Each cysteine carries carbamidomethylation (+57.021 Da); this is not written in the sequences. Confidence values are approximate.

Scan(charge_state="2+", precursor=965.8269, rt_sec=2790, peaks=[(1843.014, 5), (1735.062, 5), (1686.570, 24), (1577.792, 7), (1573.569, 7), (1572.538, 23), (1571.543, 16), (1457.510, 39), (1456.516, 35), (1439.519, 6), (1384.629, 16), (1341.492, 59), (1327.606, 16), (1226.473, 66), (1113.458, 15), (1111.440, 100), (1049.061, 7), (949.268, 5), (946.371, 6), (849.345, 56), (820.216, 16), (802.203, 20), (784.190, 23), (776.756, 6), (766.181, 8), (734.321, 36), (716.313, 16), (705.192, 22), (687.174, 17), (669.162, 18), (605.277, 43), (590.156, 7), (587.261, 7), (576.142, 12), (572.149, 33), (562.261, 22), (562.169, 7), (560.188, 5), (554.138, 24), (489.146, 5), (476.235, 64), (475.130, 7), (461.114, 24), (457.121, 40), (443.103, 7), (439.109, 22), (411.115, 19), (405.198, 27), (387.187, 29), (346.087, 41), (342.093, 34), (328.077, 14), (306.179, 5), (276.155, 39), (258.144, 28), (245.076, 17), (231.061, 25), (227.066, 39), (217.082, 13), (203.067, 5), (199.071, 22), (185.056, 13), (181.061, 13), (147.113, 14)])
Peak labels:
147.113 → y1
203.067 → int. DD-CO
217.082 → a2
227.066 → b2-H2O
231.061 → int. DD
245.076 → b2
258.144 → y2-H2O
276.155 → y2
342.093 → b3-H2O
346.087 → int. DDD
387.187 → y3-H2O
405.198 → y3
457.121 → b4-H2O
461.114 → int. DDDD
475.130 → b4
476.235 → y4
489.146 → int. DDEE
572.149 → b5-H2O
587.261 → y5-H2O
590.156 → b5
605.277 → y5
687.174 → b6-H2O
705.192 → b6
716.313 → y6-H2O
734.321 → y6
802.203 → b7-H2O
820.216 → b7
849.345 → y7
946.371 → y8-H2O
949.268 → b8-H2O
1111.440 → y9
1226.473 → y10
1341.492 → y11
1456.516 → y12
1457.510 → y12 13C
1571.543 → y13
1572.538 → y13 13C
1686.570 → y14
Best match: EDDDDDDFDDEEAEEK
Posterior probability: 0.99
Molecular formula: C75H103N17O43
Bond coverage: 13 of 15
From protein: Nucleophosmin (NPM1, P06748)

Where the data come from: Sampled organism(s): Homo sapiens. Sample conditions: strain: NB4; material: cells; medium: RPMI-1640; method: label-free nanoLC-MS/MS, Q Exactive, Top10 HCD. MS2 fragmentation method: HCD.